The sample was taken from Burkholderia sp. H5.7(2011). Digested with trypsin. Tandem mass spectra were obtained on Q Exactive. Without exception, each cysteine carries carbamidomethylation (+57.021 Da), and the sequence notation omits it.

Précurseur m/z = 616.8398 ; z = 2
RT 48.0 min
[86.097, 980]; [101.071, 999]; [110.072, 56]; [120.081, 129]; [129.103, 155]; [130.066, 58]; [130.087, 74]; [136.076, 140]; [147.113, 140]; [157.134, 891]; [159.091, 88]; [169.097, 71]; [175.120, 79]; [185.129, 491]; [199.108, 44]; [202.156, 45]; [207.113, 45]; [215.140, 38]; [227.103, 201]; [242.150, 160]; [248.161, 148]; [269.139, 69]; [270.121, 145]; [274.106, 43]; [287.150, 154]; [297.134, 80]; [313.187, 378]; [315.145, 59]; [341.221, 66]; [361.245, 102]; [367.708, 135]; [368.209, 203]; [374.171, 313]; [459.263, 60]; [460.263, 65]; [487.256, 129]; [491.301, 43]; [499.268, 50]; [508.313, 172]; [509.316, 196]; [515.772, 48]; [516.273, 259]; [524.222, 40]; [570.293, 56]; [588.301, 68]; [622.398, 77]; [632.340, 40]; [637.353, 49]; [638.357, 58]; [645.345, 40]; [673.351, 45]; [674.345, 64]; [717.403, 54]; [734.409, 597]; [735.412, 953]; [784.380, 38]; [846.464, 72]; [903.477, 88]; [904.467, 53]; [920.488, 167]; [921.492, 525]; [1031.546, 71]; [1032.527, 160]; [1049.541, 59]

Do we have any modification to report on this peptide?
Negative.

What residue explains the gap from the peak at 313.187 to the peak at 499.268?
Subtraction gives 186.081, which matches the residue mass of tryptophan (W) (186.079).

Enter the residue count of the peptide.
Peptide length = 10 residues.

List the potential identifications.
{"ALQWPEFLTK": "secure"}

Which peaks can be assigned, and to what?
immonium Q = 101.071 | immonium L/I = 86.097 | a2 = 157.134 | y6 = 734.409 | b2 = 185.129 | b3 = 313.187 | internal PEF = 374.171 | internal PE = 227.103 | y4 = 508.313 | y7 = 920.488 | internal LQ = 242.150 | y1-H2O = 129.103 | internal QW-CO = 287.150 | y2 = 248.161 | y1 = 147.113 | y6^2+ = 367.708 | internal PEFL = 487.256 | immonium F = 120.081 | y3 = 361.245 | immonium W = 159.091 | y1-NH3 = 130.087 | internal PEFLT = 588.301 | internal QW = 315.145 | b4 = 499.268 | y5 = 637.353 | y8-H2O^2+ = 515.772 | internal PE-CO = 199.108 | internal LT = 215.140

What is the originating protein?
MarR family transcriptional regulator (WT26_03710, A0A1B4PMP0, Burkholderia cepacia), residues 112 to 121; the same sequence is also encoded elsewhere (other genes: 10).

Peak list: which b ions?
b2, b3 and b4.